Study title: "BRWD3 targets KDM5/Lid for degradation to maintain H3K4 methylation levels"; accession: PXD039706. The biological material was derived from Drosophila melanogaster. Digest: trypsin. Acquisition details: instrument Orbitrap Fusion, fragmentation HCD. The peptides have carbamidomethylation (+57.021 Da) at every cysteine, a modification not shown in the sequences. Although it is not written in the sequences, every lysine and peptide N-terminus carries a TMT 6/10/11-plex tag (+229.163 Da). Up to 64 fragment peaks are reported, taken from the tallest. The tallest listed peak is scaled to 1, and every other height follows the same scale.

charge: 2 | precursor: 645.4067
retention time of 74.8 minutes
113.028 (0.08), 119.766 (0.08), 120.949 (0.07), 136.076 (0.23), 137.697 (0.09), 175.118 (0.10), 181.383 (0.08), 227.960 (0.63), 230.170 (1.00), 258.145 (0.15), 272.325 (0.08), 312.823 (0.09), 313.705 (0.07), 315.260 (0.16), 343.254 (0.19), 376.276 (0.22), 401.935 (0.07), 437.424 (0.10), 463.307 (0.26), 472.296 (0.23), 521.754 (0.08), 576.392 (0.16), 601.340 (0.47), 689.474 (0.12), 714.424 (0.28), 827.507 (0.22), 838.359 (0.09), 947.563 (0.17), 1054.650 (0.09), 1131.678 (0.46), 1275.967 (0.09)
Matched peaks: 376.276 y1 +K, 463.307 y2 +S, 576.392 y3 +L, 689.474 y4 +L, 947.563 y6 +EE, 343.254 b1 +L, 472.296 b2 +E, 601.340 b3 +E, 714.424 b4 +L, 827.507 b5 +L, 315.260 a1, 230.170 tag ion
Proposed sequence: LEELLSK
Confidence in the match: secure, 99%
Modified residues: only the fixed ones | Formula: C53[13C]8H106N10[15N]2O17 | Calculated mass: 1288.8008 Da | Precursor error: -1.5 ppm | Share of listed intensity explained: 56% | Bond coverage: 6 of 6 | Protein match: EG:8D8.1 protein (fs(1)N, O76904) | Species: Drosophila melanogaster | Measured neutral mass: 1288.799 Da | Stretches of unproven order: none